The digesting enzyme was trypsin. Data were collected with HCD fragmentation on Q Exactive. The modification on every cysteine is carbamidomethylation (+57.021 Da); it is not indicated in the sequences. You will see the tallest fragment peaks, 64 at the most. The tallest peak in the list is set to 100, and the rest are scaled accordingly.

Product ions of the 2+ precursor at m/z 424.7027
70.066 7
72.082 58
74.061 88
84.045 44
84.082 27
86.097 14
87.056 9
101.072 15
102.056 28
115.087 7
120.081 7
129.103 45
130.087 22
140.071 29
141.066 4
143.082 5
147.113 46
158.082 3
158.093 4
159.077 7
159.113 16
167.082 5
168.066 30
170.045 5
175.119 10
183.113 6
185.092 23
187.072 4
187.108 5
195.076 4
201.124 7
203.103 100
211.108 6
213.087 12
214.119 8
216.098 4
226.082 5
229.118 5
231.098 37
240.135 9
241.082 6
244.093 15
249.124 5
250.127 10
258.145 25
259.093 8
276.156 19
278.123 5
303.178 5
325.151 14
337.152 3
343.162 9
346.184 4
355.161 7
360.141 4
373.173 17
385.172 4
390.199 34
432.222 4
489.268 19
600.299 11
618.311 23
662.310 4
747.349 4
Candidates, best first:
* TEEVNEK [90%]
Formula: C34H57N9O16 | Matched intensity: 74% | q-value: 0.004 | Stretches of unproven order: none
Ions assigned: 147.113 y1, 276.156 y2, 390.199 y3, 489.268 y4, 618.311 y5, 747.349 y6, 231.098 b2, 360.141 b3, 129.103 y1-H2O, 130.087 y1-NH3, 258.145 y2-H2O, 373.173 y3-NH3, 600.299 y5-H2O, 213.087 b2-H2O, 74.061 a1, 203.103 a2, 201.124 internal-EV-CO, 211.108 internal-EV-H2O, 214.119 internal-VN, 216.098 internal-NE-CO, 226.082 internal-NE-H2O, 229.118 internal-EV, 241.082 internal-EE-H2O, 244.093 internal-NE, 259.093 internal-EE, 325.151 internal-EVN-H2O, 343.162 internal-EVN, 72.082 imm V, 84.045 imm E-H2O, 84.082 imm K-NH3, 87.056 imm N, 102.056 imm E